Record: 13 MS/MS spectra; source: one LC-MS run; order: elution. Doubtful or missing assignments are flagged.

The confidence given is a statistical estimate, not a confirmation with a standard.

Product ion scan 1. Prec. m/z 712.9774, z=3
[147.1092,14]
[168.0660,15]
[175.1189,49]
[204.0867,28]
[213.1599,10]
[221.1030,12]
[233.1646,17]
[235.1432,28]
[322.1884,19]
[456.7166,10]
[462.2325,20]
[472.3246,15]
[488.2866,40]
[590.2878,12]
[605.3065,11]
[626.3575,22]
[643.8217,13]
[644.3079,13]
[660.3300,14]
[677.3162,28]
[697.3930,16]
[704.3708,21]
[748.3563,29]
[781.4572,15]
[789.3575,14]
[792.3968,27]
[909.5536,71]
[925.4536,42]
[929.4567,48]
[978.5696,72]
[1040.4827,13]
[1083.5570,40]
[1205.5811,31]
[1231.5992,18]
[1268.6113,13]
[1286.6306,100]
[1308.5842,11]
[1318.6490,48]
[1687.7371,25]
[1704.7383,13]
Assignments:
* 462.2325 = b4
* 235.1432 = a2
Sequence: VYQAGGMPGGM[+15.9949]HEASDAGGGSGK (speculative); or VYQAGGM[+15.9949]PGGMHEASDAGGGSGK (speculative)

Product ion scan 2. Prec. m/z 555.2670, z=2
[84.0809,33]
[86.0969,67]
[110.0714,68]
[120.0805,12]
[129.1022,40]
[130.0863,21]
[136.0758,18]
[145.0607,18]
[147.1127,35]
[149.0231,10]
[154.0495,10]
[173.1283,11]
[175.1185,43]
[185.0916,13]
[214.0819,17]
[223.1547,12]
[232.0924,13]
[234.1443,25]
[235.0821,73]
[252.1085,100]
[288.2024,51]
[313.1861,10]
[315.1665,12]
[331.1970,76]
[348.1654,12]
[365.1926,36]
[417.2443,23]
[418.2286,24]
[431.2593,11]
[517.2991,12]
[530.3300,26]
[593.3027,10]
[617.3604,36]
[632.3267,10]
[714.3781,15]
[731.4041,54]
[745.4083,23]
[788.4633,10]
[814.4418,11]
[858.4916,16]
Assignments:
* 175.1185 = y1 +R
* 288.2024 = y2 +L
* 417.2443 = y3 +E
* 530.3300 = y4 +I
* 617.3604 = y5 +S
* 731.4041 = y6 +N
* 145.0607 = b2 +SG
* 232.0924 = b3 +S
* 714.3781 = y6-NH3
* 814.4418 = y7-CH4SO
* 214.0819 = b3-H2O
* 315.1665 = int NSI
* 86.0969 = Imm-L/I
Sequence: SGSM[+15.9949]NSIELR (firm)
Likely co-fragmented peptide: NHIIDVSPSK, charge 2, m/z 555.30; its peaks: y1 147.1127, y2 234.1443, b2 252.1085, y3 331.1970, b3 365.1926, y4 418.2286, y5 517.2991, b5 593.3027, y6 632.3267, y7 745.4083, y8 858.4916

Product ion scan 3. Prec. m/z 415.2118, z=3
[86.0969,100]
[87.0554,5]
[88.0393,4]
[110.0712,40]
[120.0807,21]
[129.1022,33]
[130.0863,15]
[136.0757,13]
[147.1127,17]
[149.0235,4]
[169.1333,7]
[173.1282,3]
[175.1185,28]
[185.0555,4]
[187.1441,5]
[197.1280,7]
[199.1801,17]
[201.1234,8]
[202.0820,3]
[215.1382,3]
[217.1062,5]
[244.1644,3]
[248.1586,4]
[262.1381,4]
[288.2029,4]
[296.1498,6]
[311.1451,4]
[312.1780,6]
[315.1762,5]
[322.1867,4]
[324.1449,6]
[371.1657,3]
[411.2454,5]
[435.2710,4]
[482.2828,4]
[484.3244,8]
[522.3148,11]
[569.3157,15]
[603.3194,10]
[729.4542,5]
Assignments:
* 175.1185 = y1 +R
* 312.1780 = y2 +H
* 411.2454 = y3 +V
* 482.2828 = y4 +A
* 569.3157 = y5 +S
* 87.0554 = a2
* 173.1282 = int IS-CO
* 187.1441 = int TI-CO
* 197.1280 = int TI-H2O
* 201.1234 = int IS
* 215.1382 = int TI
* 86.0969 = Imm-L/I
* 110.0712 = Imm-H
Sequence: GGAM[+15.9949]QTISAVHR (good)

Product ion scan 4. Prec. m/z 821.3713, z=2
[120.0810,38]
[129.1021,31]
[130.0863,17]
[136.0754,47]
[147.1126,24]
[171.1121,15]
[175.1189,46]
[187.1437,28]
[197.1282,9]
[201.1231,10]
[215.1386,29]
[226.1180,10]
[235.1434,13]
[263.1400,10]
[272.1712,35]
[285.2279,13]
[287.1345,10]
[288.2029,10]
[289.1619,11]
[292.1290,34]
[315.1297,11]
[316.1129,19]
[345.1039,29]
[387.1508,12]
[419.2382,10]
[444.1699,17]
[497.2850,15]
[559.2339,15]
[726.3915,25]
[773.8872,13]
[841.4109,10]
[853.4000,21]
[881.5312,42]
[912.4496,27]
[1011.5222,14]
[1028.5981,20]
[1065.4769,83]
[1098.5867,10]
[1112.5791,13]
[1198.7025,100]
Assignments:
* 175.1189 = y1 +R
* 288.2029 = y2 +I
* 853.4000 = y7
* 1065.4769 = y9 +PD
* 263.1400 = b2 +VY
* 235.1434 = a2
* 315.1297 = int QAD
* 136.0754 = Imm-Y
Sequence: VYQADPDC[+57.0215]YNGAIR (good)

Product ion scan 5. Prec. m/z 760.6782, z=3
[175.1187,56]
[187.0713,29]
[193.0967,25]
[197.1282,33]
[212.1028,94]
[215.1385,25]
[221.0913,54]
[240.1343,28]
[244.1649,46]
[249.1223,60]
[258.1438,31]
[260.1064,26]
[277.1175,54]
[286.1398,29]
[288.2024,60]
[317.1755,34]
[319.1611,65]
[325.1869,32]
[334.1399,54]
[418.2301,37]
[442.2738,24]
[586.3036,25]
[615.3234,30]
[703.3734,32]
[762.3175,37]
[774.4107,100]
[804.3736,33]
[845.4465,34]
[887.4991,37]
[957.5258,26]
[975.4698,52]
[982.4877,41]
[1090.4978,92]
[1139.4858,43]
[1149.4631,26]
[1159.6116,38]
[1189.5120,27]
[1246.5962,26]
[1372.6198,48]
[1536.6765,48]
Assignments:
* 319.1611 = y3 +GDK
* 418.2301 = y4 +V
* 845.4465 = y8
* 982.4877 = y9 +H
* 1372.6198 = y12 +TEC[+57.0215]
* 221.0913 = b2 +YG
* 193.0967 = a2
Sequence: YGEPNIAYTEC[+57.0215]HDQALVGDK (good)

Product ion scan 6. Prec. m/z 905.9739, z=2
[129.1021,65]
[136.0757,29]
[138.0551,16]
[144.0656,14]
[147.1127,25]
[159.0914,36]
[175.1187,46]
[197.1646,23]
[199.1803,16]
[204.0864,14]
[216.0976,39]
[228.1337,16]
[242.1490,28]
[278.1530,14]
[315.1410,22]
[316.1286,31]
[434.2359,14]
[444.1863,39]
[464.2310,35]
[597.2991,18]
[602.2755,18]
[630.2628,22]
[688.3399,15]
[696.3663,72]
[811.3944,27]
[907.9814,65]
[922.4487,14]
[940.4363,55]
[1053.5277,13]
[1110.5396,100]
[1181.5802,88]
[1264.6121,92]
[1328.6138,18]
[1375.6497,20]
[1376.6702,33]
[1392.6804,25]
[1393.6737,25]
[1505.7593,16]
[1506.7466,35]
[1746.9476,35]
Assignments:
* 175.1187 = y1 +R
* 434.2359 = y4 +TSA
* 597.2991 = y5 +Y
* 696.3663 = y6 +V
* 811.3944 = y7 +D
* 940.4363 = y8 +E
* 1053.5277 = y9 +I
* 1110.5396 = y10 +G
* 1181.5802 = y11 +A
* 1328.6138 = y12 +M[+15.9949]
* 1264.6121 = y12-CH4SO
* 1392.6804 = y13-CH4SO
* 1505.7593 = y14-CH4SO
* 242.1490 = int AGI
* 136.0757 = Imm-Y
* 1393.6737 = y13-CH4SO iso1
Sequence: KLLQM[+15.9949]AGIEDVYTSAR (firm)

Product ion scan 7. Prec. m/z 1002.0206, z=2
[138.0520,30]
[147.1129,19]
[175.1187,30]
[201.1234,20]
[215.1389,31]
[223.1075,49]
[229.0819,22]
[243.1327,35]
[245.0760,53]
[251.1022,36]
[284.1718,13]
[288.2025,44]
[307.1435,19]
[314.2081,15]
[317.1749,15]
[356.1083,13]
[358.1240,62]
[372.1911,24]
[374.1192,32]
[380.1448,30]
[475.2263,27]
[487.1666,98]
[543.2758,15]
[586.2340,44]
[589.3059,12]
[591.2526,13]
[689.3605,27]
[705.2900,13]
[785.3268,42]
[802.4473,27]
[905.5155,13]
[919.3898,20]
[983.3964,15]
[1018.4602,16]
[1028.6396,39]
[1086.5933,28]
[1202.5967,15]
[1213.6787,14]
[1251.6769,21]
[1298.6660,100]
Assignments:
* 147.1129 = y1 +K
* 284.1718 = y2 +H
* 243.1327 = b2 +EL
* 589.3059 = b6
* 1251.6769 = y12-CH4SO
* 1298.6660 = y12-NH3
* 372.1911 = b3-H2O
* 215.1389 = a2
Sequence: ELFAAGVTGDM[+15.9949]LNSLALHK (tentative)

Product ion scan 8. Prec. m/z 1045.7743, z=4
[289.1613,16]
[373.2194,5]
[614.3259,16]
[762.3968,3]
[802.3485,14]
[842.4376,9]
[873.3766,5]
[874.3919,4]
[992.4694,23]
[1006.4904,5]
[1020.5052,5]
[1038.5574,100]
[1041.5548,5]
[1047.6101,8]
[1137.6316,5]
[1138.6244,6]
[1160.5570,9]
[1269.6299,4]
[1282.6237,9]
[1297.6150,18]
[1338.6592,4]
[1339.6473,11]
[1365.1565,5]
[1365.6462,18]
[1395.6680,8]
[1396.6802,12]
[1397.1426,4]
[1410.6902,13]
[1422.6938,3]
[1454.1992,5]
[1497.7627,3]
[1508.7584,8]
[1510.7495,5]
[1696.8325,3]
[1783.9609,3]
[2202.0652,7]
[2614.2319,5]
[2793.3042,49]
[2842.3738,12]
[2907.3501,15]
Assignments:
* 289.1613 = y2 +NR
* 614.3259 = y5 +PID
* 842.4376 = y7 +VE
* 1038.5574 = y9 +PV
* 1137.6316 = y10 +V
* 1510.7495 = y25^2+
* 992.4694 = b8
* 1160.5570 = b10 +PA
* 1297.6150 = b11 +H
* 1410.6902 = b12 +L
* 762.3968 = b13^2+ +L
* 2202.0652 = b18
* 2793.3042 = b23
* 1397.1426 = b23^2+
* 2842.3738 = b24-CH4SO
* 1269.6299 = a11
Sequence: YLTDVERDPAHLLYNTHYM[+15.9949]LTDDLHVPVVEPIDNR (good)

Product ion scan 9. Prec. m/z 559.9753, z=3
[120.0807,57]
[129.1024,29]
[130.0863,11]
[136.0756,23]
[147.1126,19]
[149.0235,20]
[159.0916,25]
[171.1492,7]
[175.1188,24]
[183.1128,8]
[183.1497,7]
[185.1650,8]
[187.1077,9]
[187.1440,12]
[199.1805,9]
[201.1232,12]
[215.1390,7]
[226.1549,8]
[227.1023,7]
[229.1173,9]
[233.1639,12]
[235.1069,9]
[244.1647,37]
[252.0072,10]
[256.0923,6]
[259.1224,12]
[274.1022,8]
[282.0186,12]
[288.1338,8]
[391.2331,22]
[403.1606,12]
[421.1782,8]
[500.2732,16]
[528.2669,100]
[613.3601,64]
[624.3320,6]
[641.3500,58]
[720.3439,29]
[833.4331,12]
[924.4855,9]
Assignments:
* 147.1126 = y1 +K
* 244.1647 = y2 +P
* 391.2331 = y3 +F
* 924.4855 = y8
* 528.2669 = b4
* 641.3500 = b5 +L
* 129.1024 = y1-H2O
* 130.0863 = y1-NH3
* 226.1549 = y2-H2O
* 500.2732 = a4
* 613.3601 = a5
* 201.1232 = int LD-CO
* 229.1173 = int LD
* 256.0923 = int DGT-H2O
* 274.1022 = int DGT
* 120.0807 = Imm-F
* 159.0916 = Imm-W
Sequence: RAWNLLDGTFIFPK (good)

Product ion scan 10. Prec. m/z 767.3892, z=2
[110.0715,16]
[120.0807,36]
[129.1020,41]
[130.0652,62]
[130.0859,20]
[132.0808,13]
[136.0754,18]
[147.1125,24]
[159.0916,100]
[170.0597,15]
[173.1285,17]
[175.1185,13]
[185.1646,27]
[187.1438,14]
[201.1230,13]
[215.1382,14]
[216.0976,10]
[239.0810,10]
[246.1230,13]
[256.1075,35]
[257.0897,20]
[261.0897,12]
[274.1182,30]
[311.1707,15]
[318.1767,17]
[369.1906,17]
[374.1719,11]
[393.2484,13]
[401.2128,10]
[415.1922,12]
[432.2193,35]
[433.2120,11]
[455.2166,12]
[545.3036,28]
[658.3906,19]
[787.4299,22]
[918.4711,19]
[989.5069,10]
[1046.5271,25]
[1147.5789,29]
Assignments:
* 147.1125 = y1 +K
* 318.1767 = y3 +GN
* 432.2193 = y4 +N
* 545.3036 = y5 +L
* 658.3906 = y6 +L
* 787.4299 = y7 +E
* 918.4711 = y8 +M
* 989.5069 = y9 +A
* 1046.5271 = y10 +G
* 1147.5789 = y11 +T
* 274.1182 = b2 +WS
* 129.1020 = y1-H2O
* 130.0859 = y1-NH3
* 415.1922 = y4-NH3
* 256.1075 = b2-H2O
* 369.1906 = b3-H2O
* 246.1230 = a2
* 173.1285 = int SL-CO
* 187.1438 = int LT-CO
* 201.1230 = int SL
* 215.1382 = int LT
* 261.0897 = int ME
* 374.1719 = int MEL
* 159.0916 = Imm-W
Sequence: WSLTGAMELLNGNK (firm)

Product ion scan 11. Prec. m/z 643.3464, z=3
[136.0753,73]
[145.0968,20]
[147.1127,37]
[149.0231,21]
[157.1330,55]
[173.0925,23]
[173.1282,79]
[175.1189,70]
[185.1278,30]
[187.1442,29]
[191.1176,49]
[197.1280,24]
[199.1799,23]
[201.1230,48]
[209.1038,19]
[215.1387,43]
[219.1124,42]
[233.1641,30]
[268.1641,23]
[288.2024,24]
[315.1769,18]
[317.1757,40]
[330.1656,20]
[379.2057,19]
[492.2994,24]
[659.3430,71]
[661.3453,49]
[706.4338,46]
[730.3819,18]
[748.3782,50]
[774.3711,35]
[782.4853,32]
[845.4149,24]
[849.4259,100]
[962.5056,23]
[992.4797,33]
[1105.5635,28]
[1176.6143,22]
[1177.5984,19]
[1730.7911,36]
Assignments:
* 175.1189 = y1 +R
* 288.2024 = y2 +L
* 659.3430 = y6
* 774.3711 = y7 +D
* 845.4149 = y8 +A
* 992.4797 = y9 +F
* 1105.5635 = y10 +L
* 1176.6143 = y11 +A
* 219.1124 = b2 +AF
* 191.1176 = a2
* 379.2057 = int GLHA
Sequence: AFILGLHALFADGGQELR (good)

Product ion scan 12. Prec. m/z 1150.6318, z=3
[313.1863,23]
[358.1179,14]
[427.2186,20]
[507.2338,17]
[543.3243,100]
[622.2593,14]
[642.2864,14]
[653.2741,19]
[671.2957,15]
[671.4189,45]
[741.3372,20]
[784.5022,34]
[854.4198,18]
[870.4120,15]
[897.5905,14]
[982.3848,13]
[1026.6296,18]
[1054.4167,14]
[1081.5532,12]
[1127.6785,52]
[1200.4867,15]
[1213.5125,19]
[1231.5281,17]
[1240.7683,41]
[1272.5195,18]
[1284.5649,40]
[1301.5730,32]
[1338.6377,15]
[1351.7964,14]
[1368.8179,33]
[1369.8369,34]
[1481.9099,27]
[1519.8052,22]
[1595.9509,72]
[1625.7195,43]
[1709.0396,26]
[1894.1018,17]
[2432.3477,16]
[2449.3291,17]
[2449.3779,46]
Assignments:
* 543.3243 = y5
* 671.4189 = y6 +K
* 784.5022 = y7 +I
* 897.5905 = y8 +I
* 1026.6296 = y9 +E
* 1127.6785 = y10 +T
* 1240.7683 = y11 +L
* 1368.8179 = y12 +Q
* 1481.9099 = y13 +I
* 1595.9509 = y14 +N
* 1709.0396 = y15 +I
* 1894.1018 = y17 +GQ
* 2449.3779 = y22
* 313.1863 = b3 +QAL
* 1351.7964 = y12-NH3
* 2432.3477 = y22-NH3
* 870.4120 = b9-H2O
* 427.2186 = int PTID
Sequence: QALC[+57.0215]GGTISIPTIDEGQINIQLTEIIKPGITR (good)
Likely co-fragmented peptide: QTFTGHESDINAIIFFPSGLAFATGSDDATC[+57.0215]R, charge 3, m/z 1149.53; its peaks: y4 507.2338, y5 622.2593, y9 982.3848, y11 1200.4867, b12 1301.5730, y16 1625.7195

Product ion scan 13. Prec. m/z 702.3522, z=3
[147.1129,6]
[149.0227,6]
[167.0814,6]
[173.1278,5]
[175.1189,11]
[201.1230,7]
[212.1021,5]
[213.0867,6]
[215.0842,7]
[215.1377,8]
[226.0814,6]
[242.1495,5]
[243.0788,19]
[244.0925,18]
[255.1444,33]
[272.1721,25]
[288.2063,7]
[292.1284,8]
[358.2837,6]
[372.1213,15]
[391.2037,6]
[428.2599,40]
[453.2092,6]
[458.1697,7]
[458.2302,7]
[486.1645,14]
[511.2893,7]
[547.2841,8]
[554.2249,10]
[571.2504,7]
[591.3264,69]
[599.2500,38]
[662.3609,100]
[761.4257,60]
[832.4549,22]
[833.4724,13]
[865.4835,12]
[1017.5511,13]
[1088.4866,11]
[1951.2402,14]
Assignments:
* 175.1189 = y1 +R
* 272.1721 = y2 +P
* 428.2599 = y4 +GV
* 591.3264 = y5 +Y
* 662.3609 = y6 +A
* 761.4257 = y7 +V
* 832.4549 = y8 +A
* 1017.5511 = y10 +NA
* 243.0788 = b2 +[-17.0265]-QM
* 372.1213 = b3 +E
* 486.1645 = b4 +N
* 599.2500 = b5 +I
* 255.1444 = y2-NH3
* 215.0842 = a2
* 458.1697 = a4
* 571.2504 = a5
* 226.0814 = int EN-H2O
* 242.1495 = int IQ
* 244.0925 = int EN
* 292.1284 = int AYG
Sequence: [-17.0265]-QMENIQTFLNAAVAYGVPR (firm)

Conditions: The origin of the sample is Schistosoma mansoni. Conditions of this sample: material: male head; time: adult, 45 days after mouse infection; sex: male. The proteins underwent trypsin digestion.